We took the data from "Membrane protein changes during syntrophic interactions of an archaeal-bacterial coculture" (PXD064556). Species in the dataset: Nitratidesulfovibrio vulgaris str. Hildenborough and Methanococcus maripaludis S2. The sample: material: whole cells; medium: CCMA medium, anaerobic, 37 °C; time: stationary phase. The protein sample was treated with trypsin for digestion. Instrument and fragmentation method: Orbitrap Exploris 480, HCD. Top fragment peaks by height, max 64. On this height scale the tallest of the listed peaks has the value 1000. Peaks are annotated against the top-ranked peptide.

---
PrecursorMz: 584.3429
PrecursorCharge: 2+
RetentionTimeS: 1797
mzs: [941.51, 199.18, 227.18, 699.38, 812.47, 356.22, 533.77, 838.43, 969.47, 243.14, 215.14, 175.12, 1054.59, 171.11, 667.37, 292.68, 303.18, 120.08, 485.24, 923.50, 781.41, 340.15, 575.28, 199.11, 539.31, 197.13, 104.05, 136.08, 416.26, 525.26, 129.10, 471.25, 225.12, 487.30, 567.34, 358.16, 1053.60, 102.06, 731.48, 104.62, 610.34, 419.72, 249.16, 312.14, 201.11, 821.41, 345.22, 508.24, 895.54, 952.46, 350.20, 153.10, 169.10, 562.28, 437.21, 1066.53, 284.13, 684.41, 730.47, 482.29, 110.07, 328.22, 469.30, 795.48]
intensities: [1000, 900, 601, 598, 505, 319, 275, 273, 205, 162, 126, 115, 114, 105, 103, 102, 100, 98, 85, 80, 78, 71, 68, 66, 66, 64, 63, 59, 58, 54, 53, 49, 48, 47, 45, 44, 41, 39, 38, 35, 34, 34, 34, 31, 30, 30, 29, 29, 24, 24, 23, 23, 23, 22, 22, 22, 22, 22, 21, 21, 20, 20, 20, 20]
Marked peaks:
y1 +R	175.12
y3 +GA	303.18
y4 +L	416.26
y5 +A	487.30
y6^2 +P	292.68
y7 +D	699.38
y7^2	350.20
y8 +I	812.47
y9 +E	941.51
y10 +L	1054.59
b2 +LL	227.18
b3 +E	356.22
b4 +I	469.30
y9-H2O	923.50
a2	199.18
a3	328.22
int(PA)	169.10
int(LG)	171.11
int(LE-CO)	215.14
int(LE-H2O)	225.12
int(LE)	243.14
int(DPA)	284.13
int(EID-H2O)	340.15
int(EID)	358.16
int(LEID)	471.25
immonium E	102.06
Top hit: LLEIDPALGAR (confident, 99%)
Mods: none; Calculated mass: 1166.6659 Da; Intensity explained: 70%; Cleavages seen: 9 of 10; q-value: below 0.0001; Species: Nitratidesulfovibrio vulgaris; Residues whose order the peaks leave open: G9-A10